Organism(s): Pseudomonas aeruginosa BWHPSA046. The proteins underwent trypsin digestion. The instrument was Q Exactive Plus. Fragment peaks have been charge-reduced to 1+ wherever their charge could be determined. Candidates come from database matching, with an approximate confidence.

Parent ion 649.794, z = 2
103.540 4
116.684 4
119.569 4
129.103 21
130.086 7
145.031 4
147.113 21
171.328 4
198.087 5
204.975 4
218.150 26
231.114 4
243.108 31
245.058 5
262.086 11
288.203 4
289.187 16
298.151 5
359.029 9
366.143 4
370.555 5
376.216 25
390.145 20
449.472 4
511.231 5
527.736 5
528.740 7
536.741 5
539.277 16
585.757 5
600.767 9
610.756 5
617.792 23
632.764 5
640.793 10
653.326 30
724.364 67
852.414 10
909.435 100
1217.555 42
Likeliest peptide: AGNM(ox)GQANYSAAK
Confidence: near certain
Formula: C52H83N17O20S
Calculated monoisotopic mass: 1297.5721 Da
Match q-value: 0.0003
Observed mass: 1297.573 Da
Order taken from the database: A1-G2
Peak identities: 147.113 (y1); 218.150 (y2); 289.187 (y3); 376.216 (y4); 539.277 (y5); 653.326 (y6); 724.364 (y7); 852.414 (y8); 909.435 (y9); 528.740 (y10 2+); 585.757 (y11 2+); 243.108 (b3); 390.145 (b4); 129.103 (y1-H2O); 130.086 (y1-NH3); 617.792 (precursor-CH4SO 2+); 640.793 (precursor-H2O 2+); 262.086 (internal NM(ox))